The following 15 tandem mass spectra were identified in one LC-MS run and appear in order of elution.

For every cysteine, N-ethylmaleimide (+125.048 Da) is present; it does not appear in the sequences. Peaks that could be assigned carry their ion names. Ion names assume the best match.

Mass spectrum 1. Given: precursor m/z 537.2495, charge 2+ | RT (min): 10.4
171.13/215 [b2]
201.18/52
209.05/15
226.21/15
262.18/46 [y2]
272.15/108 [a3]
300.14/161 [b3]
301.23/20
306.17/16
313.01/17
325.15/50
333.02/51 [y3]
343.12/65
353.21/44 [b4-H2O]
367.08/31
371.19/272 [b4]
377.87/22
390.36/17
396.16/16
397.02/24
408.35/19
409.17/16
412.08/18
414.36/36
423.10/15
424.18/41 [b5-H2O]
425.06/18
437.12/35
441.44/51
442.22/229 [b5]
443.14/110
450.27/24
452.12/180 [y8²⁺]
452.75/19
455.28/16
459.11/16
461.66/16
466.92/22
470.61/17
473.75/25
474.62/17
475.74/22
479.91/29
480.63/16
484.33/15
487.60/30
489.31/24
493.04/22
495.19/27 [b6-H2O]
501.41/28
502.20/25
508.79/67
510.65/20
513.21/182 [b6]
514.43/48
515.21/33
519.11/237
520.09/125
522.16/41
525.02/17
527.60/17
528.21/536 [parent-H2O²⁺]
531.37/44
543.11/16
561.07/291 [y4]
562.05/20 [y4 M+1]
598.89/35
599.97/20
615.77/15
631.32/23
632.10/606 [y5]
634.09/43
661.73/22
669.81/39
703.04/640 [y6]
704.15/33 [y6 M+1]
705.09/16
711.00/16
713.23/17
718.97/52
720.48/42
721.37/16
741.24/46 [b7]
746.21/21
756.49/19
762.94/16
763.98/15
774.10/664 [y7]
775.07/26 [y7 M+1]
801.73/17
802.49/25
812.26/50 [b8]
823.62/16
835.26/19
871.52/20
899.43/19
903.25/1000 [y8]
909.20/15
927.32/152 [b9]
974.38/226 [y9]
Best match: VAEAAACADK
How sure: 0.99
Elemental formula: C44H72N12O17S | Bonds covered: 9 of 9

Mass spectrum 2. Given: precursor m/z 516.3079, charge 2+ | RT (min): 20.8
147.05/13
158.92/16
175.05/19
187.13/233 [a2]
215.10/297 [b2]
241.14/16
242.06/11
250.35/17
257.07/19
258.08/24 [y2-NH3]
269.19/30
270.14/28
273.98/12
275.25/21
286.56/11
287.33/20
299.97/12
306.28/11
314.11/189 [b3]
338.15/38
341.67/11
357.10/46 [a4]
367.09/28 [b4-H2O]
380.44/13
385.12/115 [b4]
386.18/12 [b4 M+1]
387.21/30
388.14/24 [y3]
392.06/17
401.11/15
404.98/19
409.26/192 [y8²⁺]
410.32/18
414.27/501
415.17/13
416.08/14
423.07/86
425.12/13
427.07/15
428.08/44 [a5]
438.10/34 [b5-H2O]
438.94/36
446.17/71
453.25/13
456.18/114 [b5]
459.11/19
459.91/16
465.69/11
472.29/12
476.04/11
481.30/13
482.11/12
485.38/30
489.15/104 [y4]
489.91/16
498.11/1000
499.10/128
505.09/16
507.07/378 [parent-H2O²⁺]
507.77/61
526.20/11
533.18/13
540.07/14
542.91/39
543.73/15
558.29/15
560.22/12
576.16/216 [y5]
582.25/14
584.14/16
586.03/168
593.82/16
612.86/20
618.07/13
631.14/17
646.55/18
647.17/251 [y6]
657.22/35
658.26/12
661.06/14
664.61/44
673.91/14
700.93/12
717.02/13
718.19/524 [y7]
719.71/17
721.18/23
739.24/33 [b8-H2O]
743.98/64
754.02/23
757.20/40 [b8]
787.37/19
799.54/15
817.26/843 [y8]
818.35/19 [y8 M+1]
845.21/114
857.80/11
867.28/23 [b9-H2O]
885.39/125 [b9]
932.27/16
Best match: TLVAASTLQK
How sure: 0.99
Elemental formula: C45H82N12O15 | Bonds covered: 8 of 9

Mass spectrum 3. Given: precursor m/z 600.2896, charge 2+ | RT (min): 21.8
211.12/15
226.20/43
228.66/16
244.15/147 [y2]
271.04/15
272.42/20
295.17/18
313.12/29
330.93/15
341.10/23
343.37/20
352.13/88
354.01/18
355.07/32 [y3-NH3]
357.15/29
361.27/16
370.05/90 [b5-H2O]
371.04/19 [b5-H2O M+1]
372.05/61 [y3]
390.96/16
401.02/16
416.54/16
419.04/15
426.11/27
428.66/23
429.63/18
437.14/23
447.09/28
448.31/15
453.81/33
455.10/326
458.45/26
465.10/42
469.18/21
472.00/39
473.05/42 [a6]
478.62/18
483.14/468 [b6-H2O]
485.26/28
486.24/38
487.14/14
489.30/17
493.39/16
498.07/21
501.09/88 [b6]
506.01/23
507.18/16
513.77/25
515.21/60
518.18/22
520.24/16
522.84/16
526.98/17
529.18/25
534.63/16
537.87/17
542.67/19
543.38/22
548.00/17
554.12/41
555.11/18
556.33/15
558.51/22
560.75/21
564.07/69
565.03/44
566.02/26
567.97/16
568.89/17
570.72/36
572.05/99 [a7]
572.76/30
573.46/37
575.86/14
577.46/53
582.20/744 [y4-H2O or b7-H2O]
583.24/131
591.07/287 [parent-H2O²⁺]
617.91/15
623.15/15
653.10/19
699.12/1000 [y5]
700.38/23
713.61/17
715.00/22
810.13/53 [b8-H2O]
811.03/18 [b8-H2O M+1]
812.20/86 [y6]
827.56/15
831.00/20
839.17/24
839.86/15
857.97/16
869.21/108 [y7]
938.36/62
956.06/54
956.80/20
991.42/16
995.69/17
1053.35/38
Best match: EGGSGIVCQPK
How sure: 0.99
Elemental formula: C50H82N14O18S | Bonds covered: 5 of 10

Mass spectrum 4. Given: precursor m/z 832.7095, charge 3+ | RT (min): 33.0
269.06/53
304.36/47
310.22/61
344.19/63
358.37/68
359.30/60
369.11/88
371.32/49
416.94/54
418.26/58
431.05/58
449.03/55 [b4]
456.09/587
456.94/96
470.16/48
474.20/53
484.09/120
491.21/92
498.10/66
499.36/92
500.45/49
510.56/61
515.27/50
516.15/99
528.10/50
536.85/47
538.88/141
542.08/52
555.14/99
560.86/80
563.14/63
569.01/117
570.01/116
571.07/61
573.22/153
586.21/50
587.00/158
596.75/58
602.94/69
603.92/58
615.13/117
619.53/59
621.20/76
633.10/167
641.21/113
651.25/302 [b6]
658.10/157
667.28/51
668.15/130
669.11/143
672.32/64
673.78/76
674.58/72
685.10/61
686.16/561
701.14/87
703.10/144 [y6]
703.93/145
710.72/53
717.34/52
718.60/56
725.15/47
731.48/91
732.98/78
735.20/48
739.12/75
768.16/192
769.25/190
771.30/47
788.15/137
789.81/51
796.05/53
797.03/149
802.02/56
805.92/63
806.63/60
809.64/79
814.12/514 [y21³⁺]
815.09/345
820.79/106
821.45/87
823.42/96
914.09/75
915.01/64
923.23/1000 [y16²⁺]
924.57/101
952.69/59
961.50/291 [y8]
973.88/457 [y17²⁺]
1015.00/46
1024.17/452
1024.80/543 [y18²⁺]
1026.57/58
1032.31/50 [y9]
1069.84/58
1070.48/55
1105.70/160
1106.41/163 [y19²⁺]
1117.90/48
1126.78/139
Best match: GDLYTTPDRPYANAEEEESNPK
How sure: 0.99
Elemental formula: C106H158N28O42 | Bonds covered: 8 of 21

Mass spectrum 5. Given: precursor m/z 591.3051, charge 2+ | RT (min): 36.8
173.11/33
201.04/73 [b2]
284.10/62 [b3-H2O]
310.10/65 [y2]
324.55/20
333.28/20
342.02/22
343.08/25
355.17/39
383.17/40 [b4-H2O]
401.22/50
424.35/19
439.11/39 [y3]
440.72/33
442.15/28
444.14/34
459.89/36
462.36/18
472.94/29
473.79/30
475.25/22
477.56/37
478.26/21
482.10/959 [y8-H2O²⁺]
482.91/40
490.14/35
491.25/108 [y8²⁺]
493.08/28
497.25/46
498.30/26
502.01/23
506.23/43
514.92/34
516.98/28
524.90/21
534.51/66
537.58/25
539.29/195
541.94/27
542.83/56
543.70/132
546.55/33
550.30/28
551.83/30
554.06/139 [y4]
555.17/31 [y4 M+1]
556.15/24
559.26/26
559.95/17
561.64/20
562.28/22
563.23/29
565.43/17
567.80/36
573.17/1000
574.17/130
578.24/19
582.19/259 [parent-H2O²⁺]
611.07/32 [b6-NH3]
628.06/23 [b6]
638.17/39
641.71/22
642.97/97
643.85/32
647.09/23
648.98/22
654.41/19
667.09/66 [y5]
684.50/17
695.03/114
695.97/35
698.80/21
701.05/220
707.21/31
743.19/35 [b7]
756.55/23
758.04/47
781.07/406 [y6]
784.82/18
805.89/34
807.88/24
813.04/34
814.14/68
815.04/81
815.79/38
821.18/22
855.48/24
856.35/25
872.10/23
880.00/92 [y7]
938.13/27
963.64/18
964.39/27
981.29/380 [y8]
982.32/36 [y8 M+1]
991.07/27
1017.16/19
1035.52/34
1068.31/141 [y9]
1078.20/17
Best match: ISTVNLDEYK
How sure: 0.99
Elemental formula: C52H84N12O19 | Bonds covered: 8 of 9

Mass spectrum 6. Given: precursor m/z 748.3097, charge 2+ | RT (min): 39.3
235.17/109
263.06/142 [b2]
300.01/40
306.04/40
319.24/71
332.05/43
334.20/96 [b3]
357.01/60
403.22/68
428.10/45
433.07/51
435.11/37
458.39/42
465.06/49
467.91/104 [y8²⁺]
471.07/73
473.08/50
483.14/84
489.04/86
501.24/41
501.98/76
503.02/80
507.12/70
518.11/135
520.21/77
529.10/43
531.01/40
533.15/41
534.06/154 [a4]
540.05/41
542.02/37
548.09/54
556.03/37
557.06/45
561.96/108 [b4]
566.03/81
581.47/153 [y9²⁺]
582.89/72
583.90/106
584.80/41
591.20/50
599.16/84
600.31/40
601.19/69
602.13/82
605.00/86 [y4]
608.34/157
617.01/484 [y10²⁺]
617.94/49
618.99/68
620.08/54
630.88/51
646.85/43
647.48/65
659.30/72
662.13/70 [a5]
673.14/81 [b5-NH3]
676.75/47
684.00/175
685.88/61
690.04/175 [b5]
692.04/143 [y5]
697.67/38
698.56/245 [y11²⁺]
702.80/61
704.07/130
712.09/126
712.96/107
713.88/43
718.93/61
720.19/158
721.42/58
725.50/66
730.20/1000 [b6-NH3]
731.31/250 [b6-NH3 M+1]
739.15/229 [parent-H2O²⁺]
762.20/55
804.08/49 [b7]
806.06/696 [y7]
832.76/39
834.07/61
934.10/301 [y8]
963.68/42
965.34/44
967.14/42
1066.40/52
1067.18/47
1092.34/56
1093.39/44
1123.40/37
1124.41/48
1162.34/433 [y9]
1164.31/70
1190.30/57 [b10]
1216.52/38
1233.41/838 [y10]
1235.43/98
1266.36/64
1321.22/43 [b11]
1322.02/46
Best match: VYACQGGSCAMR
How sure: 0.99
Elemental formula: C61H94N18O20S3 | Bonds covered: 9 of 11 | Protein: Calcium-activated chloride channel regulator 4A (Clca4a, Q6Q473) | Position in protein: 198-209

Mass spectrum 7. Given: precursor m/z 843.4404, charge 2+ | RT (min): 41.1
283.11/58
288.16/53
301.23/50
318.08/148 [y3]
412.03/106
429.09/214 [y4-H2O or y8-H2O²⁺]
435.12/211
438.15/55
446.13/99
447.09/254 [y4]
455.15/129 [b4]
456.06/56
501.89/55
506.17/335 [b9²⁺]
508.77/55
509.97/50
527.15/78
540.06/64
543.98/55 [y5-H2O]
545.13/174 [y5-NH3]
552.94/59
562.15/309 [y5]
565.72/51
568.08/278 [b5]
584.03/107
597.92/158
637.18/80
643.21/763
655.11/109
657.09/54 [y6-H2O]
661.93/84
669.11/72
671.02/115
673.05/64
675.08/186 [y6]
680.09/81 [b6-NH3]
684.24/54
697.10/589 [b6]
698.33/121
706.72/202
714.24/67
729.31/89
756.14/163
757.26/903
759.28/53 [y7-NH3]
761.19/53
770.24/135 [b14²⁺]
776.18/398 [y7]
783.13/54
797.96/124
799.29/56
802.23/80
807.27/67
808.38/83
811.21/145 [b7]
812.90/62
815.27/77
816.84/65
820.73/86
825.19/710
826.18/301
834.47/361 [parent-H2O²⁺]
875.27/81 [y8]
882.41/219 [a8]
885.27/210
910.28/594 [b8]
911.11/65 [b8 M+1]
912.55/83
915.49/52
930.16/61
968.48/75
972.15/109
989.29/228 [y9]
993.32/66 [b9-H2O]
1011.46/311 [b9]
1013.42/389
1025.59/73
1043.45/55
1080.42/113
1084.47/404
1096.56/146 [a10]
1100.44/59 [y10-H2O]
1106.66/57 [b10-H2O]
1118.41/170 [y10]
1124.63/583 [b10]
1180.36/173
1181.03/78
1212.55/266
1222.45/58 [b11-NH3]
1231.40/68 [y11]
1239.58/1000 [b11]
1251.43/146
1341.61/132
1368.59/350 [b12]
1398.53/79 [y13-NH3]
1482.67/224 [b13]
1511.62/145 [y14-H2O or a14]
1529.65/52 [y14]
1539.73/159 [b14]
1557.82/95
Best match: RNALLENVTLDENGK
How sure: 0.99
Elemental formula: C70H120N22O26 | Bonds covered: 12 of 14

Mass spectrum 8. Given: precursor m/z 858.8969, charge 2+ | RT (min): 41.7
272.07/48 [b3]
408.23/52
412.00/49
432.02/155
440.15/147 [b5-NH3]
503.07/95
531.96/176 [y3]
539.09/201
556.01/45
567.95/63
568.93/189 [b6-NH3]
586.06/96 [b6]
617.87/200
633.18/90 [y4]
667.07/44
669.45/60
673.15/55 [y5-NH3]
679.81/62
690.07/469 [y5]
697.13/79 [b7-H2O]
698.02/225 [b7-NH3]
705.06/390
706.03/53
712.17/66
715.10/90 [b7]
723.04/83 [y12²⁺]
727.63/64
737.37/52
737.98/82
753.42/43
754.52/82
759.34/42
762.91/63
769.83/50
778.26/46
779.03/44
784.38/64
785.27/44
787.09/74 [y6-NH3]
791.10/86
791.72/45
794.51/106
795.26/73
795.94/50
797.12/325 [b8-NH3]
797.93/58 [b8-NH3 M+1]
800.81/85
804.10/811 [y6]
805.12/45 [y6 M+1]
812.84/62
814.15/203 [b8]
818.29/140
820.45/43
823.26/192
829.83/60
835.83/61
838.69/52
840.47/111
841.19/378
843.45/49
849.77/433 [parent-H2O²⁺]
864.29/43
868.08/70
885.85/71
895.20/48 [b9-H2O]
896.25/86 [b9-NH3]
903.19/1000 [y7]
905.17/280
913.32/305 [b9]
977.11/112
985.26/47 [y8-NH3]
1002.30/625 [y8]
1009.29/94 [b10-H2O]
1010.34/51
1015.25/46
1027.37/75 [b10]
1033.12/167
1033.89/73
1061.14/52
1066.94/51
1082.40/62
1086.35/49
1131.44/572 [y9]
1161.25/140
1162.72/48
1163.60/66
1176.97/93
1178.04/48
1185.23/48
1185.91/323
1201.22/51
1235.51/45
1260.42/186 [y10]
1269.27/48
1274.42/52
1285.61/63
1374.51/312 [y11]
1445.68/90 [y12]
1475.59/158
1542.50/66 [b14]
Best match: TGLANEEVVNGTCER
How sure: 0.99
Elemental formula: C69H113N21O28S | Bonds covered: 11 of 14

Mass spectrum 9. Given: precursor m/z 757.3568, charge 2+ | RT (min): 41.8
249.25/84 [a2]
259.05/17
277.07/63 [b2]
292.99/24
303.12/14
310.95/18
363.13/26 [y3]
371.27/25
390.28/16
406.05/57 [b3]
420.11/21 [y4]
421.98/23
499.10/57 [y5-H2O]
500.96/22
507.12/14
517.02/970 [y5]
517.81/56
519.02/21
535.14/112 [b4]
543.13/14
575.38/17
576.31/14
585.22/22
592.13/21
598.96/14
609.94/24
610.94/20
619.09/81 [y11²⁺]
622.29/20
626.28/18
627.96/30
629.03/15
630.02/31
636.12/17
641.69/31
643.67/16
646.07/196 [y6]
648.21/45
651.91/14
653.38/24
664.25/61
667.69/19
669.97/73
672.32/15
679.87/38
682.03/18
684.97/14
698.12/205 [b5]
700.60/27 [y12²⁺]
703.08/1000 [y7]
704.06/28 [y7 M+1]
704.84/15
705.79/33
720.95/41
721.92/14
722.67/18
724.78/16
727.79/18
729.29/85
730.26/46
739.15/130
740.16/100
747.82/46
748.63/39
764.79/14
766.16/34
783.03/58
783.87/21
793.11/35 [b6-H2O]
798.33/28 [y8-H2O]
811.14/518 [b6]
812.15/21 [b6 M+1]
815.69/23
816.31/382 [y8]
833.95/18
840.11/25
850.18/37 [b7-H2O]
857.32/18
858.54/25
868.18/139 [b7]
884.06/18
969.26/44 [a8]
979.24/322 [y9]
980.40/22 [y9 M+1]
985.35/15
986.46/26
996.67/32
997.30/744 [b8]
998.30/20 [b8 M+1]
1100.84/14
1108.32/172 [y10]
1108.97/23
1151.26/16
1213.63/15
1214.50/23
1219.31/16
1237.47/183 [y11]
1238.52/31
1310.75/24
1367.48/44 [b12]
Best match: LYEEYLGEPGSEK
How sure: 0.99
Elemental formula: C68H100N14O25 | Bonds covered: 11 of 12

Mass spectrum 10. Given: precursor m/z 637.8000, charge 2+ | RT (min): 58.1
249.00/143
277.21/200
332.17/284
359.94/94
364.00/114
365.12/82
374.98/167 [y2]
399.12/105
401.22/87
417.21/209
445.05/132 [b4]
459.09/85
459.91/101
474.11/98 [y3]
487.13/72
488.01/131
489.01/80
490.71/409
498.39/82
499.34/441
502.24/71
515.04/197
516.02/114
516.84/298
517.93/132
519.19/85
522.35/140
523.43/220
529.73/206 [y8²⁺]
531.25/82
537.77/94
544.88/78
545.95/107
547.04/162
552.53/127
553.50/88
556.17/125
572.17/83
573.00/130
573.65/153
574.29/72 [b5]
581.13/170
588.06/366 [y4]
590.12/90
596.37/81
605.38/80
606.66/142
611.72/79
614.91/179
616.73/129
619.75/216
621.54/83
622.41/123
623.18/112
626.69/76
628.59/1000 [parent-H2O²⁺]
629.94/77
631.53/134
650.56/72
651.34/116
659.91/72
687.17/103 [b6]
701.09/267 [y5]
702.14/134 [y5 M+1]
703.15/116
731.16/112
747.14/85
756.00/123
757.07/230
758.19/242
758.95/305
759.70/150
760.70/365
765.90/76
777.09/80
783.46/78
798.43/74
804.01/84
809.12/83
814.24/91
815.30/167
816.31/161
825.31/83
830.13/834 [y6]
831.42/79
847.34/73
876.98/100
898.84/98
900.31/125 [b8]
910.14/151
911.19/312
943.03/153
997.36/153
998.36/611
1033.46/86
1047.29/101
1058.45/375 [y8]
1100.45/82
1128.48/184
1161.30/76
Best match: TDDIELNVCK
How sure: 0.99
Elemental formula: C53H87N13O21S | Bonds covered: 6 of 9

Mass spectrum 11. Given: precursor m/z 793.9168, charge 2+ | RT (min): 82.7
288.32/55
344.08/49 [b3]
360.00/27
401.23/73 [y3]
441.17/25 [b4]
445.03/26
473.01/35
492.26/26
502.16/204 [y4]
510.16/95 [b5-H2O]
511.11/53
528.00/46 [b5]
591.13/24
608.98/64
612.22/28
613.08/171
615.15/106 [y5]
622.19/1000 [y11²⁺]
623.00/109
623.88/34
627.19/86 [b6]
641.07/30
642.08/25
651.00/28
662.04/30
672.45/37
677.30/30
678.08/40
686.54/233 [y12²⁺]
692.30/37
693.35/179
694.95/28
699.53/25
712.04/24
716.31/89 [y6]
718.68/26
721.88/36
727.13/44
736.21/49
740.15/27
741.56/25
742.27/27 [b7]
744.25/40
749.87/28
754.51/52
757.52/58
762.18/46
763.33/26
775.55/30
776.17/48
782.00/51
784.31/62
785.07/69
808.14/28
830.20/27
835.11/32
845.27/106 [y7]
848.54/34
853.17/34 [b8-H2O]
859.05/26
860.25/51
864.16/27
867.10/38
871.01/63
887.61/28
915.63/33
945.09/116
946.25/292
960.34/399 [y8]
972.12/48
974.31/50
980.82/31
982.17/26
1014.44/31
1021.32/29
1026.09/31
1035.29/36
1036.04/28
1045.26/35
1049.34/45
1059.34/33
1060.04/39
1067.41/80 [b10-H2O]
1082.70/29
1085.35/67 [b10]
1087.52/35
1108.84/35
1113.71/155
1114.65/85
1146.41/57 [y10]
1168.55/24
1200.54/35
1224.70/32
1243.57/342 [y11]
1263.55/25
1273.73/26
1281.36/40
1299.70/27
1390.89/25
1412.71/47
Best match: VDEPSVDETITILR
How sure: 0.99
Elemental formula: C68H115N17O26 | Bonds covered: 10 of 13

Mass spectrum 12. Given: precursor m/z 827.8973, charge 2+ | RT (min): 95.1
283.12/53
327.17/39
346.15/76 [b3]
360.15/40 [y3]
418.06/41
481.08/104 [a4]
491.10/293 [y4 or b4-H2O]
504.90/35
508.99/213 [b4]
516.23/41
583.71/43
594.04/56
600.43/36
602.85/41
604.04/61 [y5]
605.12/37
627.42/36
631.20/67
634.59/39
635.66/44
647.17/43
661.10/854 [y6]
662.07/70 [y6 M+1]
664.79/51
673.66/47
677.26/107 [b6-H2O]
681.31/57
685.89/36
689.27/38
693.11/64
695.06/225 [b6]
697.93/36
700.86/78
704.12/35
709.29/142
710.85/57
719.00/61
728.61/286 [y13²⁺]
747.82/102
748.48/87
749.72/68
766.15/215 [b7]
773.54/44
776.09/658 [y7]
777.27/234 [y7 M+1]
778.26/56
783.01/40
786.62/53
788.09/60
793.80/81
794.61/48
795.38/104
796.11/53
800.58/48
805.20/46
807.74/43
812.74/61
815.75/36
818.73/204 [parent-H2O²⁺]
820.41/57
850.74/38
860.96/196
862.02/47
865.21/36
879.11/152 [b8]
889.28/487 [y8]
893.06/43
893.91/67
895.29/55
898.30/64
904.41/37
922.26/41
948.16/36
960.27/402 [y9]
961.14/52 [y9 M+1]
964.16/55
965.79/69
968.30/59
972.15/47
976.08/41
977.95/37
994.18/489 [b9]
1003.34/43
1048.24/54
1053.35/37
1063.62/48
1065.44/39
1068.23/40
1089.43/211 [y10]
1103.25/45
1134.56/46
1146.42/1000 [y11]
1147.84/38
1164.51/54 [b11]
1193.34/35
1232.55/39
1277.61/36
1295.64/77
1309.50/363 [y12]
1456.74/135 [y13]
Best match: TPFYGEALDGLMNAR
How sure: 0.99
Elemental formula: C73H111N19O23S | Bonds covered: 11 of 14

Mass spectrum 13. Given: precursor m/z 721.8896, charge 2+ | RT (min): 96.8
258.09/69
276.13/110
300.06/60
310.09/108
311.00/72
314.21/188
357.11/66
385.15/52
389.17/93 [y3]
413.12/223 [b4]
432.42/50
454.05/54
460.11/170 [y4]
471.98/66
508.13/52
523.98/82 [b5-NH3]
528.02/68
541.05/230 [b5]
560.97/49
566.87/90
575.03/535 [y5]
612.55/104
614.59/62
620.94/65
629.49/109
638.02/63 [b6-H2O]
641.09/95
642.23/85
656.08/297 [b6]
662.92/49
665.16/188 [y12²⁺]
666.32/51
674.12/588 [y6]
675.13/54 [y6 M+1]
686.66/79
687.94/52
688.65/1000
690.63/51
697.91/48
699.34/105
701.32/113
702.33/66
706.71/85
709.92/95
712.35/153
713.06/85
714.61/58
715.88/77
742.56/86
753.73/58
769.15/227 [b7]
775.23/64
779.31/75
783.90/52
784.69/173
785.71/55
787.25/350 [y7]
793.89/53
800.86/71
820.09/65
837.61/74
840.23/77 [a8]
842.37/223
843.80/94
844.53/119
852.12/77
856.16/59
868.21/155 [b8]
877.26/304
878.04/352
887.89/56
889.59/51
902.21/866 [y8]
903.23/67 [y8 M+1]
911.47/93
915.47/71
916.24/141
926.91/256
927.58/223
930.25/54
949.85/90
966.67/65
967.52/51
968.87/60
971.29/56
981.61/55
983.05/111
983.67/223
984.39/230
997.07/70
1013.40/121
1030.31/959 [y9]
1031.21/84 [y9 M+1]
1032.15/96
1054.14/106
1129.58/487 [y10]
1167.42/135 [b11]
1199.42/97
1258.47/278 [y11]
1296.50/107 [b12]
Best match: LAEVQDIVDAIEK
How sure: 0.99
Elemental formula: C63H107N15O23 | Bonds covered: 12 of 12

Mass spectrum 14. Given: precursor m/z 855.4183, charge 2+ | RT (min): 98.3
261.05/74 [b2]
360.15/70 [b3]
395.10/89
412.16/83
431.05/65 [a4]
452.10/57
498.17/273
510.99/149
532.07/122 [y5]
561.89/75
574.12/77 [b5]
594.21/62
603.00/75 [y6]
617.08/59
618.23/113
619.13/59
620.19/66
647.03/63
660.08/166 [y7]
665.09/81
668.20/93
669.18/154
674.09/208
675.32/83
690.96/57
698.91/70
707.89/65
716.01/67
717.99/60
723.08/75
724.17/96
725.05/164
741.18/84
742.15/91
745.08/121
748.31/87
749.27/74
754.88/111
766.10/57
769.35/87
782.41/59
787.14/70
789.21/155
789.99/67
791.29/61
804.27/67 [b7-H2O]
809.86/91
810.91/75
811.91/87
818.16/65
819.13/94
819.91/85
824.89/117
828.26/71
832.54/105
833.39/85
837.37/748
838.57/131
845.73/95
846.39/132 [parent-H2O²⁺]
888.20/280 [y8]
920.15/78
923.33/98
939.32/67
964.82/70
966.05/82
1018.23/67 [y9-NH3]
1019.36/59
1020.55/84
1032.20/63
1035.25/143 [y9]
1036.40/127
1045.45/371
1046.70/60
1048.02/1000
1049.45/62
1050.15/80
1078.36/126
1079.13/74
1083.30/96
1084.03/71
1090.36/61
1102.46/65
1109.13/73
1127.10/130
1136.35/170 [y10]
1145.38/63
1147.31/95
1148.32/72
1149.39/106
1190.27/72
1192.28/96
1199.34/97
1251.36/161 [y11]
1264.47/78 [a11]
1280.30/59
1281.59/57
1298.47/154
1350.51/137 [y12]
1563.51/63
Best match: LFVVDTFCGANAATR
How sure: 0.99
Elemental formula: C76H116N20O23S | Bonds covered: 9 of 14

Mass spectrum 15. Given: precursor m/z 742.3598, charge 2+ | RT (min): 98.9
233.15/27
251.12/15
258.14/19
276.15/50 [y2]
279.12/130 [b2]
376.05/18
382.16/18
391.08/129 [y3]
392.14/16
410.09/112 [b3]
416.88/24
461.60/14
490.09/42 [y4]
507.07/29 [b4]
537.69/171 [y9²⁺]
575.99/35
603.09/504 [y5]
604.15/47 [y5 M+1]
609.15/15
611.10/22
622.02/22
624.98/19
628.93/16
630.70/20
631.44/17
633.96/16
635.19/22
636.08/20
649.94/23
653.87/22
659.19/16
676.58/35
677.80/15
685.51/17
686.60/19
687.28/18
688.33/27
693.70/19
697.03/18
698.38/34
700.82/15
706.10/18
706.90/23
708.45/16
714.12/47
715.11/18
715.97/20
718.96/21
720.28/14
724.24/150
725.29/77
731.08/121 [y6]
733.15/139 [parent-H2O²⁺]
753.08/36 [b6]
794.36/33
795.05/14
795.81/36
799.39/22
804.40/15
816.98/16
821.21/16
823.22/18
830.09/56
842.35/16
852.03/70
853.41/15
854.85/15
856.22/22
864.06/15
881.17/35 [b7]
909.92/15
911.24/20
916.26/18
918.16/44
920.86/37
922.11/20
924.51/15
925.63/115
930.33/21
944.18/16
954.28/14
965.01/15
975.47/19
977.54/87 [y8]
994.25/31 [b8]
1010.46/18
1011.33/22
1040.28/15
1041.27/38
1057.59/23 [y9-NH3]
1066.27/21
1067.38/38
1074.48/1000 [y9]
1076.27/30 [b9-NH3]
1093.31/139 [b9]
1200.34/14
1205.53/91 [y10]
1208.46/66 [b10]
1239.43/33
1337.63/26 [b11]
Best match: YDMPFVQLVDEK
How sure: 0.99
Elemental formula: C68H102N14O21S | Bonds covered: 9 of 11

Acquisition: Peptides were produced with trypsin as the protease. Setup: Orbitrap Fusion Lumos, CID. MS2 resolution: low (0.5 m/z tolerance).